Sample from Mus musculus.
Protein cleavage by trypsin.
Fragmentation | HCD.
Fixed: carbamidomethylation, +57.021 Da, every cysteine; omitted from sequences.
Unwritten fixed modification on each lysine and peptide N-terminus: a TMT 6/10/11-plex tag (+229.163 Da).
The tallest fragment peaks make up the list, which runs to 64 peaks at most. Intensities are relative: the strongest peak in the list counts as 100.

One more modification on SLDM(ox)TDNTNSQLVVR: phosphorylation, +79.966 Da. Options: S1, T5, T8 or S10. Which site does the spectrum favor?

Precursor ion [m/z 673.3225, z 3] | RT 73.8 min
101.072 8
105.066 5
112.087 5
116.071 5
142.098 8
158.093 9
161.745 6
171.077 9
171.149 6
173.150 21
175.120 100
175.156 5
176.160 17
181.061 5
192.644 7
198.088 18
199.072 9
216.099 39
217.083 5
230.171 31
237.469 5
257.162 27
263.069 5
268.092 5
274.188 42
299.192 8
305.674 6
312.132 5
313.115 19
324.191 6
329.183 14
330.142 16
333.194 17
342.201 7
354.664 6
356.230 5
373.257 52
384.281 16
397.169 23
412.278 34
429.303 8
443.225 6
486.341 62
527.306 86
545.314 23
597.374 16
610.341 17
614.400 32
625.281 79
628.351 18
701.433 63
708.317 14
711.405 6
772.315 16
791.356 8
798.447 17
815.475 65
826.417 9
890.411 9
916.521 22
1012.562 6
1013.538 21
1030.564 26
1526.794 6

Looking at b1 at 397.169, b3 at 625.281 and b4 at 772.315, the match is with S1, not with T5. Compatible with b1 at 397.169, b3 at 625.281 and y9 at 1030.564: S1. Not compatible: T8. b3 at 625.281, y6 at 701.433 and y7 at 815.475 can be explained by S1 but not by S10. The site of modification is S1; the peptide is S(ph)LDM(ox)TDNTNSQLVVR.

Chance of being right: 0.99
Marked peaks:
- y1, 175.120
- b3-98, 527.306
- b3, 625.281
- y7, 815.475
- y6, 701.433
- y4, 486.341
- y3, 373.257
- y2, 274.188
- int NT, 216.099
- b2-98, 412.278
- y5, 614.400
- whole tag, 230.171
- y2-17, 257.162
- y9, 1030.564
- b1, 397.169
- y8, 916.521
- y9-17, 1013.538
- int NT-18, 198.088
- y7-17, 798.447
- b4, 772.315
- int NTN, 330.142
- y5-17, 597.374
- int SQL, 329.183
- b4-64, 708.317
- int TD-18, 199.072
- b6-98, 890.411
- y1-17, 158.093
- y5-17(2+), 299.192
- imm(Q), 101.072
- int NSQL, 443.225
- y9-18, 1012.562
- y3-17, 356.230
- int DM(ox), 263.069
- int NTN-18, 312.132
- imm(R-17), 112.087
- int TD, 217.083